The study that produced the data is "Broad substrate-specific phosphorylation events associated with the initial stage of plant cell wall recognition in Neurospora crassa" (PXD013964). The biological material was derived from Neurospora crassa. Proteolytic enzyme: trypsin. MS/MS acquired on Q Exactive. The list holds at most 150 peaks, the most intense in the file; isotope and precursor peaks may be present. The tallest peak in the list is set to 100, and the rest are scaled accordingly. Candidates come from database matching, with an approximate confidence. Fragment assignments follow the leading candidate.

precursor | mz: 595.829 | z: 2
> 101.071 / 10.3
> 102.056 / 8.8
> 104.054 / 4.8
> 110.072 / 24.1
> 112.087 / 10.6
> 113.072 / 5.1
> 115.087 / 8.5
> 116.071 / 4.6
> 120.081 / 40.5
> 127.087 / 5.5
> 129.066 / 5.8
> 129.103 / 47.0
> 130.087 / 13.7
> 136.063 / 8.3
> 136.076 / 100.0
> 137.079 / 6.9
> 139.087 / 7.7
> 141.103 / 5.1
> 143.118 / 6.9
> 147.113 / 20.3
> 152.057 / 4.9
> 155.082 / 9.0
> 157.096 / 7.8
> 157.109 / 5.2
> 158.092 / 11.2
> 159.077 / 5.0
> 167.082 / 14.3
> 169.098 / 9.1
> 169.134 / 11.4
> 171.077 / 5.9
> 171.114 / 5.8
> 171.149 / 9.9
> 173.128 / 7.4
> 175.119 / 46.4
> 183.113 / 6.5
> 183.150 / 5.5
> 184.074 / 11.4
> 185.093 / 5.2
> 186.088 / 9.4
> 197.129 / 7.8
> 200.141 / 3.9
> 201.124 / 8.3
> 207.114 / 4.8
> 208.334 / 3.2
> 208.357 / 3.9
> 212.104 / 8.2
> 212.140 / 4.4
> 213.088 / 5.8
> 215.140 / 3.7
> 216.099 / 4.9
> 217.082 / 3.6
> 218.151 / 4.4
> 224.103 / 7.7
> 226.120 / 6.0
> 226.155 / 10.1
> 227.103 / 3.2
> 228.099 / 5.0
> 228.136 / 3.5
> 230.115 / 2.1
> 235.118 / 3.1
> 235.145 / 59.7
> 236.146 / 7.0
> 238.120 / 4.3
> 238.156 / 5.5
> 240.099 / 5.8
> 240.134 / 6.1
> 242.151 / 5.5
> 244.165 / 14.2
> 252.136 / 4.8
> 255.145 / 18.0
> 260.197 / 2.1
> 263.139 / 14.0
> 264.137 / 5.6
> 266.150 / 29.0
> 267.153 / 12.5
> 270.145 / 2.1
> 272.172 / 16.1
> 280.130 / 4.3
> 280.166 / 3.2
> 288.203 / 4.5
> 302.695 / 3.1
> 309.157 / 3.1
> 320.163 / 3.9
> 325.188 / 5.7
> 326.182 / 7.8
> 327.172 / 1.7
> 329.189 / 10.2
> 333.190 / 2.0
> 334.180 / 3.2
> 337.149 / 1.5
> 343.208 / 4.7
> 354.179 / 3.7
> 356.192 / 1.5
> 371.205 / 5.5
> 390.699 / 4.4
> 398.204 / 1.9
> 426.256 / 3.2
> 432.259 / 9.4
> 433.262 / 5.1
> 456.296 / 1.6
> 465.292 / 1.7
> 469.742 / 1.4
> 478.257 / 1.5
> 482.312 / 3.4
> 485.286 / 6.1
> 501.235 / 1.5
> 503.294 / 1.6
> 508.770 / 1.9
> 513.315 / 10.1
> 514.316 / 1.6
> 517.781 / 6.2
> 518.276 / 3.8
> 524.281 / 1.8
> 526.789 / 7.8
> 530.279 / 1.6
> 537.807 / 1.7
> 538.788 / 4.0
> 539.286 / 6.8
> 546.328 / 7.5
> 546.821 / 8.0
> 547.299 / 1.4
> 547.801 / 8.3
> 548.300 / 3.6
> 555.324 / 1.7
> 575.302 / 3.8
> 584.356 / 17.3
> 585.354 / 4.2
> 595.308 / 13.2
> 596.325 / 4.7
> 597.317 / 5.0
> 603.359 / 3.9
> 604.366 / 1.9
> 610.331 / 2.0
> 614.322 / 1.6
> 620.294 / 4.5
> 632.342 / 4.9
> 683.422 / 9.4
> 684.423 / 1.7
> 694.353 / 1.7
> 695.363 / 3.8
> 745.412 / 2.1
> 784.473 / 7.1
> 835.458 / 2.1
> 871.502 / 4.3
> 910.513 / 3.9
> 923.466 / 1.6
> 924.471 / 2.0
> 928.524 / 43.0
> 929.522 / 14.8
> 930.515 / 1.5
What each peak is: y1 (175.119), y2 (272.172), y3 (343.208), y4 (456.296), y5 (513.315), y6 (584.356), y7 (683.422), y8 (784.473), y9 (871.502), y10 (928.524), b2 (263.139), b3 (320.163), y1-H2O (157.109), y1-NH3 (158.092), y2-NH3 (255.145), y3-NH3 (326.182), y10-H2O (910.513), a2 (235.145), internal VAG (228.136), internal AGL (242.151), R-NH3 immonium (112.087), Y immonium (136.076), Y immonium+i (137.079), a2+i (236.146), y5+i (514.316), y6+i (585.354), y7+i (684.423), y10+i (929.522)
Ranking:
1) YVGSTVAGLAPR [99%]
Mods: none
Intensity explained: 36%
Backbone bonds with an ion: 10 of 11
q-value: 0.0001
From protein: 3-ketoacyl-CoA thiolase (NCU09646, Q7S277)
Protein's organism: Neurospora crassa
Residues whose order the peaks leave open: Y1-V2